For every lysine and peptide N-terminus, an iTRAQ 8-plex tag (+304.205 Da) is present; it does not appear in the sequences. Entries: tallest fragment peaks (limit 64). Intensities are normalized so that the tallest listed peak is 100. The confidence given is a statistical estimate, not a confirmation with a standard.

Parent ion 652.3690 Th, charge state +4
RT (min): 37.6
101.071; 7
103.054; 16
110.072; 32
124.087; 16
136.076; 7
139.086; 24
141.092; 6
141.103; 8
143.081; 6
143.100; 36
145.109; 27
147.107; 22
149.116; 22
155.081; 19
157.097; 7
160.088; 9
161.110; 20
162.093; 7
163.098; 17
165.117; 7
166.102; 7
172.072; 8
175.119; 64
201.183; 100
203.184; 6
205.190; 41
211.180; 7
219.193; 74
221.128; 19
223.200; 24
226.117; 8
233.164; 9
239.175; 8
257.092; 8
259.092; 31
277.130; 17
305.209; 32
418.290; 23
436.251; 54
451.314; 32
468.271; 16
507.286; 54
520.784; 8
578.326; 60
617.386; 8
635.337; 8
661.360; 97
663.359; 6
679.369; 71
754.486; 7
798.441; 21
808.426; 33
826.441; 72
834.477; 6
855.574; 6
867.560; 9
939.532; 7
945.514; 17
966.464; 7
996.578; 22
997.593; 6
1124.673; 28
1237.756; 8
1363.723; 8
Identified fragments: immonium Q (101.071), y1 (175.119), b1 (436.251), b2 (507.286), b3 (578.326), b4-H2O (661.360), b4 (679.369), y3 (754.486), b5-H2O (808.426), b5 (826.441), y12²⁺ (834.477), y4 (867.560), b6 (939.532), y6 (1124.673), y7 (1237.756)
Putative peptide: MAATFIGNSTAIQELFKR, high, 99%
Mods: only the fixed ones; Monoisotopic mass: 2605.4512 Da; Intensity explained: 39%; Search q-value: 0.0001

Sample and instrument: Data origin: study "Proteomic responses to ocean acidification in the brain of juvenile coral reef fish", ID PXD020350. The sample under study is from Acanthochromis polyacanthus. Experimental condition: material: whole brain; time: juvenile, 5 weeks old; extract: protein, tryptic peptides, SCX fractionated; mixed channels: control and elevated CO2 (short-term, long-term, inter-generational) for sensitive and tolerant parental phenotypes. The proteins were cleaved with trypsin. Source instrument: Q Exactive HF.